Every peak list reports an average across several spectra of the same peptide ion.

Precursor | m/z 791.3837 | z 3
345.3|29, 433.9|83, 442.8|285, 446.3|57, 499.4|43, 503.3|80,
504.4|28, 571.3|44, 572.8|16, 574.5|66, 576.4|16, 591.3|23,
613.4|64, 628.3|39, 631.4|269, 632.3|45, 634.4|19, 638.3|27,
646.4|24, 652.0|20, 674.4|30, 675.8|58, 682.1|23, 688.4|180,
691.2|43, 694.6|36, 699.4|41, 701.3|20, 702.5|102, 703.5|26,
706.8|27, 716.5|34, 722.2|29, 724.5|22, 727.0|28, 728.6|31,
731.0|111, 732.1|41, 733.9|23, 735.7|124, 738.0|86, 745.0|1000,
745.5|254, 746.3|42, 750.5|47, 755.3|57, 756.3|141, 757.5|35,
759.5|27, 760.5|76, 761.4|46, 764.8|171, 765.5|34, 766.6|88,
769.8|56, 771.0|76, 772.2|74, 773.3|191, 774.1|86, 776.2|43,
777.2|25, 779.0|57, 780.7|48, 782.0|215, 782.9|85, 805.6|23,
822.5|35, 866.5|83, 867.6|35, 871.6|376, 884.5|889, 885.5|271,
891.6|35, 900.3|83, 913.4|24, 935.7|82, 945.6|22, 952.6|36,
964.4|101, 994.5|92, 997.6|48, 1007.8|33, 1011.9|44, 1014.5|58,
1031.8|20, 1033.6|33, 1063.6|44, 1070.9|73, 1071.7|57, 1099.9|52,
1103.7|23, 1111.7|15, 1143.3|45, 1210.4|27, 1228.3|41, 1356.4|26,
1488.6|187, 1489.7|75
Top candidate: AGDDPDKVDEGEFIPGVGAGTIGR
Conf.: 99%
Could also be: none found
Calculated monoisotopic mass: 2371.1292 Da | Share of listed intensity explained: 52% | Protein match: Serine/threonine-protein kinase srk1 (srk1, O94547) | Position in protein: 280-303 | Species: Schizosaccharomyces pombe
Fragment assignments:
345.3 → y3
442.8 → y10++
446.3 → y4
503.3 → y5
504.4 → y5 iso1
571.3 → b6
613.4 → y7-H2O
631.4 → y7
632.3 → y7 iso1
688.4 → b13++
699.4 → b7
745.0 → b14++
866.5 → y10-H2O
867.6 → y10-H2O iso1
871.6 → b17++
884.5 → y10
885.5 → y10 iso1
900.3 → b18++
913.4 → b9
935.7 → b19++
964.4 → b20++
997.6 → y11
1488.6 → b14
1489.7 → b14 iso1

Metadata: organism=Schizosaccharomyces pombe. For these spectra the fragmentation method was CID. The fragment scans are low resolution (about ±0.5 m/z).